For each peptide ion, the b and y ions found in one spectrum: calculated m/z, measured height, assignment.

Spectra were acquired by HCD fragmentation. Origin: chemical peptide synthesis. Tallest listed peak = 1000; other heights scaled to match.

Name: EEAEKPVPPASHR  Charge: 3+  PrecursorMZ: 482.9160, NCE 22
175.119  11 <y(1)>
200.109  2 <y(3)++>
259.092  45 <b(2)>
284.154  38 <y(5)++>
312.178  7 <y(2)>
330.130  2 <b(3)>
332.680  1000 <y(6)++>
392.198  19 <b(7)++>
399.210  44 <y(3)>
430.741  10 <y(8)++>
440.724  61 <b(8)++>
459.172  9 <b(4)>
470.247  79 <y(4)>
489.251  8 <b(9)++>
494.788  28 <y(9)++>
524.769  3 <b(10)++>
559.309  29 <y(10)++>
567.300  608 <y(5)>
587.267  3 <b(5)>
594.828  166 <y(11)++>
636.815  3 <b(12)++>
659.349  14 <y(12)++>
664.353  136 <y(6)>
684.320  7 <b(6)>
783.388  146 <b(7)>
860.474  15 <y(8)>
880.441  3 <b(8)>

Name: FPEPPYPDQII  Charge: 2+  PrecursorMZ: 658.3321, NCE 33
132.102  537 <y(1)>
245.128  127 <b(2)>
245.186  289 <y(2)>
374.171  174 <b(3)>
731.340  1000 <b(6)>
943.420  418 <b(8)>
1071.478  935 <b(9)>
1184.562  180 <b(10)>

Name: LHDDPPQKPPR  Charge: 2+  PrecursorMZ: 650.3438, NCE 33
251.150  361 <b(2)>
366.177  129 <b(3)>
369.224  145 <y(3)>
410.245  152 <y(7)++>
481.204  348 <b(4)>
593.802  214 <y(10)++>
722.431  73 <y(6)>
819.484  1000 <y(7)>
934.510  75 <y(8)>
1049.537  137 <y(9)>

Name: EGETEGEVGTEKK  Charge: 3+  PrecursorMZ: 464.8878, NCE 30
147.113  157 <y(1)>
187.071  383 <b(2)>
253.153  20 <y(4)++>
275.208  308 <y(2)>
281.663  141 <y(5)++>
316.114  103 <b(3)>
331.198  314 <y(6)++>
404.250  35 <y(3)>
417.162  39 <b(4)>
424.230  1000 <y(8)++>
488.751  420 <y(9)++>
505.298  134 <y(4)>
539.275  614 <y(10)++>
562.320  994 <y(5)>
603.796  35 <y(11)++>
632.307  39 <y(12)++>
661.388  488 <y(6)>
732.268  22 <b(7)>
790.430  30 <y(7)>
847.452  332 <y(8)>
976.495  31 <y(9)>

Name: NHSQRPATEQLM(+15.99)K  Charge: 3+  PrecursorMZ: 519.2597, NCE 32
147.113  291 <y(1)>
252.109  816 <b(2)>
294.148  197 <y(2)>
312.154  78 <b(5)++>
339.141  61 <b(3)>
396.199  16 <b(7)++>
407.232  36 <y(3)>
446.723  47 <b(8)++>
511.244  220 <b(9)++>
535.291  35 <y(4)>
545.290  31 <y(9)++>
575.273  693 <b(10)++>
609.319  182 <y(10)++>
623.301  154 <b(5)>
631.815  227 <b(11)++>
652.835  1000 <y(11)++>
664.333  39 <y(5)>
705.333  51 <b(12)++>
721.364  45 <y(12)++>
765.381  18 <y(6)>
836.418  16 <y(7)>
892.438  13 <b(8)>
933.471  68 <y(8)>
1021.481  51 <b(9)>
1149.540  42 <b(10)>
1262.624  15 <b(11)>

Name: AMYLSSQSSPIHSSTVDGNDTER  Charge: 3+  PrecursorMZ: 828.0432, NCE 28
175.119  62 <y(1)>
203.085  312 <b(2)>
366.148  456 <b(3)>
405.209  81 <y(3)>
479.232  75 <b(4)>
520.236  29 <y(4)>
566.264  53 <b(5)>
634.279  27 <y(5)>
659.287  124 <y(12)++>
691.301  188 <y(6)>
764.355  254 <y(14)++>
806.328  158 <y(7)>
807.871  140 <y(15)++>
851.387  230 <y(16)++>
905.396  76 <y(8)>
915.417  94 <y(17)++>
958.933  388 <y(18)++>
1002.449  1000 <y(19)++>
1006.444  83 <y(9)>
1058.991  344 <y(20)++>
1093.476  99 <y(10)>
1140.522  272 <y(21)++>
1180.508  124 <y(11)>
1317.567  99 <y(12)>
1527.703  46 <y(14)>

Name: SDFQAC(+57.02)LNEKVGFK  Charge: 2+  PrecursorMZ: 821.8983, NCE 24
147.113  148 <y(1)>
294.181  47 <y(2)>
350.135  134 <b(3)>
351.203  330 <y(3)>
450.271  179 <y(4)>
478.193  169 <b(4)>
549.230  211 <b(5)>
578.366  147 <y(5)>
583.305  52 <y(10)++>
647.335  249 <y(11)++>
707.409  58 <y(6)>
709.261  98 <b(6)>
720.869  1000 <y(12)++>
748.846  35 <b(13)++>
778.382  134 <y(13)++>
934.536  310 <y(8)>
1065.431  107 <b(9)>
1094.566  661 <y(9)>
1165.603  658 <y(10)>
1292.594  206 <b(11)>
1349.615  52 <b(12)>
1496.684  117 <b(13)>

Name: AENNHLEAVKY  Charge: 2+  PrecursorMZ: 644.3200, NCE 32
182.081  175 <y(1)>
201.087  129 <b(2)>
310.176  728 <y(2)>
315.130  45 <b(3)>
404.683  35 <b(7)++>
409.245  45 <y(3)>
429.173  28 <b(4)>
480.282  43 <y(4)>
544.280  64 <y(9)++>
553.783  32 <b(10)++>
566.232  329 <b(5)>
608.801  23 <y(10)++>
609.324  81 <y(5)>
679.316  390 <b(6)>
722.408  58 <y(6)>
808.358  525 <b(7)>
859.467  64 <y(7)>
879.396  1000 <b(8)>
978.464  562 <b(9)>
1087.553  39 <y(9)>

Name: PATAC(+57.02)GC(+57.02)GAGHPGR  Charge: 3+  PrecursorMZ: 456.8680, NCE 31
169.097  386 <b(2)>
175.119  111 <y(1)>
270.145  147 <b(3)>
329.193  1000 <y(3)>
341.182  69 <b(4)>
434.696  122 <y(9)++>
466.252  83 <y(4)>
514.711  312 <y(10)++>
523.274  310 <y(5)>
550.230  344 <y(11)++>
594.311  161 <y(6)>
600.753  447 <y(12)++>
636.272  301 <y(13)++>
651.332  448 <y(7)>
775.286  81 <b(8)>
811.363  95 <y(8)>
868.384  253 <y(9)>
1028.415  101 <y(10)>

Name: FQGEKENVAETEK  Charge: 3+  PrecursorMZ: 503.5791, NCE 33
147.113  325 <y(1)>
276.134  270 <b(2)>
276.155  57 <y(2)>
377.203  219 <y(3)>
506.246  219 <y(4)>
524.269  370 <y(9)++>
577.283  545 <y(5)>
617.291  1000 <b(11)++>
617.302  1000 <y(11)++>
676.351  156 <y(6)>
681.331  147 <y(12)++>
719.336  51 <b(6)>
790.394  249 <y(7)>
833.379  85 <b(7)>
919.437  250 <y(8)>
1047.532  64 <y(9)>

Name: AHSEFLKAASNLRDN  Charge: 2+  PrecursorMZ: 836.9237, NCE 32
133.061  142 <y(1)>
209.103  1000 <b(2)>
296.135  197 <b(3)>
425.178  300 <b(4)>
572.246  492 <b(5)>
685.330  248 <b(6)>
718.348  231 <y(6)>
732.876  280 <y(13)++>
789.385  333 <y(7)>
801.405  313 <y(14)++>
860.422  871 <y(8)>
988.517  715 <y(9)>
1101.601  370 <y(10)>
1248.670  244 <y(11)>
1377.712  247 <y(12)>
1464.744  449 <y(13)>

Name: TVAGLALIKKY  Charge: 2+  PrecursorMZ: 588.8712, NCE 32
182.081  92 <y(1)>
201.123  911 <b(2)>
272.160  140 <b(3)>
310.176  319 <y(2)>
329.182  170 <b(4)>
368.242  30 <y(6)++>
424.784  40 <y(7)++>
438.271  407 <y(3)>
442.266  36 <b(5)>
453.295  80 <y(8)++>
488.813  434 <y(9)++>
498.334  5 <b(10)++>
513.303  55 <b(6)>
538.347  84 <y(10)++>
551.355  195 <y(4)>
626.387  39 <b(7)>
664.439  200 <y(5)>
735.476  352 <y(6)>
739.471  14 <b(8)>
848.560  72 <y(7)>
905.582  322 <y(8)>
976.619  1000 <y(9)>
995.661  16 <b(10)>
1075.687  15 <y(10)>

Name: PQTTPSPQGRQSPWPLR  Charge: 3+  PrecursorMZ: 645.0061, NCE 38
175.119  700 <y(1)>
226.119  1000 <b(2)>
288.203  51 <y(2)>
327.166  237 <b(3)>
334.698  30 <y(5)++>
385.256  156 <y(3)>
548.804  68 <y(9)++>
571.335  56 <y(4)>
633.315  42 <b(12)++>
661.360  430 <y(11)++>
668.388  179 <y(5)>
704.876  105 <y(12)++>
753.402  979 <y(13)++>
755.420  86 <y(6)>
803.926  263 <y(14)++>
854.450  739 <y(15)++>
883.478  98 <y(7)>
918.479  293 <y(16)++>

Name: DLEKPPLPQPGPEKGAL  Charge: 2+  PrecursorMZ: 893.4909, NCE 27
132.102  12 <y(1)>
229.118  418 <b(2)>
358.161  396 <b(3)>
388.255  136 <y(4)>
486.256  103 <b(4)>
583.309  139 <b(5)>
614.351  89 <y(6)>
650.867  567 <y(13)++>
671.372  47 <y(7)>
714.914  339 <y(14)++>
763.914  14 <b(14)++>
768.425  667 <y(8)>
779.435  113 <y(15)++>
792.425  76 <b(15)++>
793.445  257 <b(7)>
827.944  197 <b(16)++>
835.977  175 <y(16)++>
890.498  16 <b(8)>
896.484  19 <y(9)>
993.536  372 <y(10)>
1018.557  290 <b(9)>
1106.620  32 <y(11)>
1115.609  11 <b(10)>
1172.631  23 <b(11)>
1203.673  146 <y(12)>
1300.726  1000 <y(13)>
1398.726  35 <b(13)>
1428.821  15 <y(14)>